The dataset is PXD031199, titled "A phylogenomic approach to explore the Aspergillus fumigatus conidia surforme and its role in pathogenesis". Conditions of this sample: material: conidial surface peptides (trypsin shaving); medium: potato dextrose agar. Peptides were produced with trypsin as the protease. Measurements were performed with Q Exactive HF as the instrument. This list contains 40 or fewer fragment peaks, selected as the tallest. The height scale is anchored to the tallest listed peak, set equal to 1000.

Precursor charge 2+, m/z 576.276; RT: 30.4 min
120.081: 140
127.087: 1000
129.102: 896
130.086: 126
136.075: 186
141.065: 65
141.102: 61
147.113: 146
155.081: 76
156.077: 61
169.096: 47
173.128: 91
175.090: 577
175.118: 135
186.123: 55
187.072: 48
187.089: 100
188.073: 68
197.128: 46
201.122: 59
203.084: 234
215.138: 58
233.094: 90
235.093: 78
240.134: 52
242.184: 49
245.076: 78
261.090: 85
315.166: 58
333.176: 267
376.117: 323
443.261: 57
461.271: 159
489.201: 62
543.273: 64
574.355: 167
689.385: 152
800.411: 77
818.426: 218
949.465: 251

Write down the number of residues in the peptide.
10 residues long.

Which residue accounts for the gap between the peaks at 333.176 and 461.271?
The match is lysine (K): gap 128.095, residue mass 128.095.

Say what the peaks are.
y1-H2O+ 129.102; y1-NH3+ 130.086; y1+ 147.113; a2+ 175.090; b2+ 203.084; y3-H2O+ 315.166; y3+ 333.176; MED internal 376.117; y4-H2O+ 443.261; y4+ 461.271; MEDL internal 489.201; y5+ 574.355; y6+ 689.385; y7-H2O+ 800.411; y7+ 818.426; y8+ 949.465

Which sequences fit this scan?
AMMEDLKGEK
Match confidence: almost certain

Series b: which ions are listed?
b2.

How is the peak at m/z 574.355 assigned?
m/z 574.355 is labelled y5+, which refers to the last 5 residues (LKGEK), charge 1+.